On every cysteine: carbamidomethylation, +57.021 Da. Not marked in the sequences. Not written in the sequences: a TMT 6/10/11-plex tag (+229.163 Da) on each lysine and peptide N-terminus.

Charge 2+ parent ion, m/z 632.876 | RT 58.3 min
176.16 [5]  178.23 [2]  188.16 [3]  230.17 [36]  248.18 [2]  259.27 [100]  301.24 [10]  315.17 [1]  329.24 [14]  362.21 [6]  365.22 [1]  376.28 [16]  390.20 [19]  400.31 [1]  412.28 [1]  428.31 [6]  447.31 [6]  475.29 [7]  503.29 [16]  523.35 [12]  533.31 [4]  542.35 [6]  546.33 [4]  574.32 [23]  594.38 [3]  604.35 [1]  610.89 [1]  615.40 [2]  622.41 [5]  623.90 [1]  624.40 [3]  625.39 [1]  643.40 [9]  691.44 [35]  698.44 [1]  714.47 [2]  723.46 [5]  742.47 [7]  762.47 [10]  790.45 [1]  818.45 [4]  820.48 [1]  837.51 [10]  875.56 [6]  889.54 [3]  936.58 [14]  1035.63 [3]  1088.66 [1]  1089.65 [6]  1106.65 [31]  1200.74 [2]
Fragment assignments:
y1: 376.28
y2: 447.31
y3: 594.38
y4: 691.44
y5: 762.47
y6: 875.56
b1: 390.20
b2: 503.29
b3: 574.32
b5: 818.45
a1: 362.21
a2: 475.29
a3: 546.33
a5: 790.45
intact tag: 230.17
Best match: CLAPFAK (99%)
Modifications: only the fixed ones | Monoisotopic mass: 1263.7415 Da | Cleavages seen: 6 of 6 | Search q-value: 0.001 | Organism: Bacillus subtilis

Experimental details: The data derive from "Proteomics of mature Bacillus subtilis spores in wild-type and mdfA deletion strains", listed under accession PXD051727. Organism(s): Bacillus subtilis PY79. Proteolytic enzyme: trypsin. These spectra were measured on Orbitrap Fusion.